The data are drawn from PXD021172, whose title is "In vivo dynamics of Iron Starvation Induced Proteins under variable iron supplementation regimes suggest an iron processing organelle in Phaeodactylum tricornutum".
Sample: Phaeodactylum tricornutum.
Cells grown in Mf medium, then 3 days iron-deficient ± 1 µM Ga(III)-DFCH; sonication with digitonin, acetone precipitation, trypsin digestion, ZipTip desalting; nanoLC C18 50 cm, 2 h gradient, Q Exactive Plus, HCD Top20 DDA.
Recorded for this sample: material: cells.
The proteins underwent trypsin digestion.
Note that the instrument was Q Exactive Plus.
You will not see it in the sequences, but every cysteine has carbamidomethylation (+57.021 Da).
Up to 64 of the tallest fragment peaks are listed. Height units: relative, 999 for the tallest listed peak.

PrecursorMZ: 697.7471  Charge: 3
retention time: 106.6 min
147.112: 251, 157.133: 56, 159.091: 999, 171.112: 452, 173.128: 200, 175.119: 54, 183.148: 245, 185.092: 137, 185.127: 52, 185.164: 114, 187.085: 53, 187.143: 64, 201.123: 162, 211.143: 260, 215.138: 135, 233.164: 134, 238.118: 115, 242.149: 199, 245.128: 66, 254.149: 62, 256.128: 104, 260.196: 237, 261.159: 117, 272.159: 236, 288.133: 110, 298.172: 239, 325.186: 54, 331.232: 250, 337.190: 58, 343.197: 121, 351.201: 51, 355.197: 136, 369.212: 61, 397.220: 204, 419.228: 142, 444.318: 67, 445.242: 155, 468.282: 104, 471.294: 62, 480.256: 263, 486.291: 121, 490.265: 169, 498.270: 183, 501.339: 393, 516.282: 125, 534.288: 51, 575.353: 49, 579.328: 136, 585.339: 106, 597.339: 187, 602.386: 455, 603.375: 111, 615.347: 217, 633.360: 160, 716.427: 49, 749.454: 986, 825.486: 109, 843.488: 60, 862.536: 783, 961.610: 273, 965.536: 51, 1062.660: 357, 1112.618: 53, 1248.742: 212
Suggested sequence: VATTLFPLWTVLFTGLALK, 99%
Molecular formula: C104H163N21O24
Precursor mass error: +0.7 ppm
Intensity explained: 81%
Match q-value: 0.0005
Protein's organism: Phaeodactylum tricornutum
Specificity: one end was not made by the enzyme
Assigned peaks: {"147.112": "y1", "157.133": "int LA-CO", "159.091": "imm. W", "171.112": "b2", "173.128": "int TV-CO", "183.148": "int PL-CO", "185.127": "int LA", "187.143": "int TL-CO", "201.123": "int TV", "211.143": "int PL", "215.138": "int TL", "233.164": "int LF-CO", "242.149": "int GLA", "245.128": "int FP", "254.149": "b3-H2O", "260.196": "y2", "261.159": "int LF", "272.159": "b3", "288.133": "int WT", "331.232": "y3", "343.197": "int TGLA", "355.197": "b4-H2O", "397.220": "int PLW", "419.228": "int LFTG", "444.318": "y4", "468.282": "b5-H2O", "471.294": "int LFPL", "486.291": "b5", "498.270": "int PLWT", "501.339": "y5", "597.339": "int PLWTV", "602.386": "y6", "615.347": "b6-H2O", "633.360": "b6", "749.454": "y7", "825.486": "b8-H2O", "843.488": "b8", "862.536": "y8", "961.610": "y9", "1062.660": "y10", "1112.618": "b10-H2O", "1248.742": "y11"}